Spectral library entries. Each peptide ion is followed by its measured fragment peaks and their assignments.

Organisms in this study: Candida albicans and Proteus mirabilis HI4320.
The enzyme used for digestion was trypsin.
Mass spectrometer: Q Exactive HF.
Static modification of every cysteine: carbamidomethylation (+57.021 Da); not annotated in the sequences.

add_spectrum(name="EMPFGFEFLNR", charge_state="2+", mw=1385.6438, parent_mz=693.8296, mz_values=np.array([120.081,120.648,143.343,153.560,167.082,175.119,185.092,205.098,216.125,216.145,217.133,233.095,245.127,261.089,272.137,277.704,302.150,402.246,549.312,678.353,791.830,882.445,1029.508,1126.552]), intensity_values=np.array([0.465,0.097,0.097,0.089,0.391,0.247,0.518,0.107,0.147,0.199,1.000,0.316,0.282,0.125,0.100,0.095,0.163,0.178,0.457,0.274,0.134,1.000,0.405,0.309]), ann=["immonium F","","","","","y1","","internal-FG","","","internal-PF-CO","a2","internal-PF","b2","y2-NH3","","internal-PFG","y3","y4","y5","","y7","y8","y9"])
Posterior probability: 0.99

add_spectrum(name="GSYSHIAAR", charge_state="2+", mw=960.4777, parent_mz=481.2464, mz_values=np.array([122.072,129.102,130.086,136.062,136.076,147.113,150.055,150.067,152.057,152.070,157.096,158.093,166.061,173.128,175.119,178.049,179.093,187.018,187.072,197.105,198.086,205.028,208.073,213.089,215.139,223.108,223.155,225.098,229.029,229.131,231.099,247.039,251.103,251.150,258.145,259.039,276.155,277.129,284.170,287.137,289.050,290.114,300.167,308.172,317.193,329.183,338.181,409.220,413.210,430.278,447.256,460.252,485.279,504.219,515.204,534.247,567.335,631.377,636.348,646.315,654.367,761.344,817.430,848.376]), intensity_values=np.array([0.042,0.271,0.074,0.214,1.000,0.075,0.043,0.039,0.135,0.055,0.044,0.094,0.049,0.071,0.475,0.043,0.038,0.048,0.037,0.057,0.039,0.057,0.041,0.039,0.077,0.130,0.137,0.207,0.053,0.045,0.053,0.161,0.040,0.125,0.048,0.044,0.038,0.057,0.080,0.045,0.102,0.070,0.043,0.048,0.336,0.043,0.082,0.053,0.039,0.527,0.060,0.094,0.042,0.038,0.036,0.066,0.307,0.039,0.045,0.165,0.384,0.089,0.078,0.201]), ann=["","","","","immonium Y","","","","","","","y1-NH3","","","y1","","","","","","","","","","","internal-SY-CO","internal-HI-CO","internal-SH","","y2-NH3","","","internal-SY","internal-HI","","","","","y5++","","","b3-H2O","y3-NH3","","y3","","internal-SHI","y7++","","y4","","","","","","","y5","","","","y6","","y7",""])
Posterior probability: 0.99

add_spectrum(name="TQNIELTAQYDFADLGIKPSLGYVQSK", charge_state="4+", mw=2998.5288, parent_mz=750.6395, mz_values=np.array([120.081,129.102,130.086,136.075,145.097,147.112,173.092,185.128,195.077,197.128,198.087,200.103,200.139,201.123,213.087,215.139,219.149,228.134,229.117,230.113,234.144,235.107,243.134,247.110,251.103,263.102,279.097,286.140,302.791,326.174,334.140,344.151,344.193,345.177,357.174,362.203,390.129,391.704,429.244,440.210,449.165,457.237,461.169,461.270,468.210,470.262,506.297,568.273,569.253,577.326,586.284,617.332,619.269,624.329,664.328,681.355,682.343,699.371,745.404,782.399,978.524,1106.615,1276.720,1277.708]), intensity_values=np.array([0.792,0.948,0.138,1.000,0.212,0.106,0.189,0.174,0.124,0.153,0.117,0.222,0.228,0.127,0.092,0.146,0.088,0.298,0.090,0.604,0.379,0.270,0.133,0.085,0.122,0.147,0.202,0.179,0.147,0.101,0.265,0.328,0.173,0.182,0.328,0.212,0.090,0.099,0.123,0.103,0.122,0.257,0.081,0.174,0.116,0.096,0.253,0.119,0.132,0.093,0.309,0.099,0.091,0.082,0.101,0.188,0.159,0.133,0.152,0.111,0.831,0.171,0.120,0.137]), ann=["immonium F","y1-H2O","y1-NH3","immonium Y","","y1","y3-NH3++","","","internal-LT-H2O","","internal-AQ","internal-NI-CO","internal-SL","b2-NH3","internal-LT","","internal-NI","internal-DL","b2","y2","internal-DF-CO","internal-IE","","internal-YD-CO","internal-DF","internal-YD","internal-DLG","","","internal-DFA","b3","y3-H2O","y3-NH3","internal-NIE","y3","","","a4","b4-NH3","internal-DFAD","b4","","y4","","internal-NIEL","","b5-H2O","b5-NH3","","b5","internal-PSLGYV","","y5","y6-NH3","y6","b6-NH3","b6","","b7-H2O","y9","y10","y12",""])
Posterior probability: 0.99